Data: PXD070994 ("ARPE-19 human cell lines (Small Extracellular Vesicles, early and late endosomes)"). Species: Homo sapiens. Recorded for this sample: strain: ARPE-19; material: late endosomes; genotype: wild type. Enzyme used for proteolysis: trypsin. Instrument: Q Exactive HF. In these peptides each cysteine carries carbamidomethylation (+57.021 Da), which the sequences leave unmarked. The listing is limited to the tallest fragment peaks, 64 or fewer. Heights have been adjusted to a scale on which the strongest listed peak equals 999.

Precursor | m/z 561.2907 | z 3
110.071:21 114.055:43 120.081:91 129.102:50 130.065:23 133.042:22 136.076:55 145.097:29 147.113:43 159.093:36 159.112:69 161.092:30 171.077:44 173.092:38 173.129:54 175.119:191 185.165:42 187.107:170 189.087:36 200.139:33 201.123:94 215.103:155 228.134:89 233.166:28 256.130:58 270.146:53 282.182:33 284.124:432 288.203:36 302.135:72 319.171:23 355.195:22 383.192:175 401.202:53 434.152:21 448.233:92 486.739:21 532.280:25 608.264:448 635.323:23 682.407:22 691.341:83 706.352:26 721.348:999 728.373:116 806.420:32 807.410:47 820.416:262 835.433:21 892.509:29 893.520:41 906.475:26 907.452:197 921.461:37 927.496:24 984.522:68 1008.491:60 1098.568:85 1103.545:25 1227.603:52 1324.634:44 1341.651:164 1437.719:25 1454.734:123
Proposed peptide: AGVLNENGPGAEELRR (strong, 90%)
Formula: C69H116N24O25
Calculated monoisotopic mass: 1680.8543 Da
Mass error: -2.4 ppm
Backbone bonds with an ion: 7 of 15
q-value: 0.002
From protein: 17-beta-hydroxysteroid dehydrogenase type 2 (HSD17B2, P37059)
Location: 111-126
Taxon: Homo sapiens
Neutral mass: 1680.850 Da
Residues the ladder does not order: A1-V3, P9-R15
Assignments:
- y1, 175.119
- y12, 1341.651
- y13, 1454.734
- b3, 228.134
- y10, 1098.568
- y9, 984.522
- y11, 1227.603
- y12-NH3, 1324.634
- a3, 200.139
- y13-NH3, 1437.719
- y8, 927.496